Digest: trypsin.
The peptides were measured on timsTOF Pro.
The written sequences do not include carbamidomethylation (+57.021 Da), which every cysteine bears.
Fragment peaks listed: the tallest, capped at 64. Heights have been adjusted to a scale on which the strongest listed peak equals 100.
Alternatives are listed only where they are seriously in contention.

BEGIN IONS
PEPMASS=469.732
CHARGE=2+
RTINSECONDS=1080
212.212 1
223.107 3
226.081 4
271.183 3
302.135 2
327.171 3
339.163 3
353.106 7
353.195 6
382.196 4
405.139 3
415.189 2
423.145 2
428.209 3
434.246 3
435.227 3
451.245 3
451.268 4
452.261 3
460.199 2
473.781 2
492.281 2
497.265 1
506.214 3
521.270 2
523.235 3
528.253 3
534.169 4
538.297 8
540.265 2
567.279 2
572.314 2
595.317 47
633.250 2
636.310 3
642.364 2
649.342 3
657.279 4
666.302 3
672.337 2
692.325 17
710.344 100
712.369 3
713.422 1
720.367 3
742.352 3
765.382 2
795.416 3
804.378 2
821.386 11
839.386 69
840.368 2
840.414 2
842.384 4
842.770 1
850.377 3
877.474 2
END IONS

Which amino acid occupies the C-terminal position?
That is arginine (R).

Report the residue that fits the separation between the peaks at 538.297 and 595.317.
Observed difference: 57.020. Matching residue: glycine (G). Residue mass: 57.021.

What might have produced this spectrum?
VEDGSYLR
Certainty: 0.99
Runners-up: none

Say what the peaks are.
451.268: y3 | 538.297: y4 | 595.317: y5 | 710.344: y6 | 839.386: y7 | 521.270: y4-NH3 | 633.250: b6-H2O

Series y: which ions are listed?
y3, y4, y5, y6 and y7.

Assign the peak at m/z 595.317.
The m/z 595.317 peak is y5, meaning the last 5 residues (GSYLR), charge 1+.

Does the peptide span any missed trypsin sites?
No missed sites.